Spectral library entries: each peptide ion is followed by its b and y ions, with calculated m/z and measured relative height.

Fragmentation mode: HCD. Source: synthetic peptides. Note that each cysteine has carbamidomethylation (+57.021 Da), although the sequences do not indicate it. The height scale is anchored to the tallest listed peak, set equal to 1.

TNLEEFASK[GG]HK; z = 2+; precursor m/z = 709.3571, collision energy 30
147.113 (0.05) (y1)
216.098 (1.00) (b2)
284.172 (0.19) (y2)
329.182 (0.29) (b3)
458.225 (0.13) (b4)
480.749 (0.04) (y7(2+))
526.310 (0.11) (y3)
545.270 (0.07) (y8(2+))
587.267 (0.08) (b5)
601.812 (0.32) (y9(2+))
613.342 (0.30) (y4)
636.304 (0.02) (b10(2+))
658.833 (0.12) (y10(2+))
684.379 (0.37) (y5)
734.336 (0.02) (b6)
805.373 (0.02) (b7)
831.447 (0.54) (y6)
960.490 (0.59) (y7)
1089.532 (0.50) (y8)
1202.616 (0.24) (y9)
1271.601 (0.03) (b10)

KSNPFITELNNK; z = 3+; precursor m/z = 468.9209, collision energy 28
147.113 (0.08) (y1)
216.134 (0.02) (b2)
261.156 (0.10) (y2)
287.653 (0.05) (b5(2+))
330.177 (0.18) (b3)
359.690 (0.08) (y6(2+))
375.199 (0.17) (y3)
394.719 (0.03) (b7(2+))
427.230 (0.39) (b4)
488.283 (0.43) (y4)
572.803 (0.01) (b10(2+))
574.298 (0.70) (b5)
617.325 (0.33) (y5)
687.382 (0.20) (b6)
718.373 (1.00) (y6)
788.430 (0.02) (b7)
831.457 (0.26) (y7)
917.473 (0.04) (b8)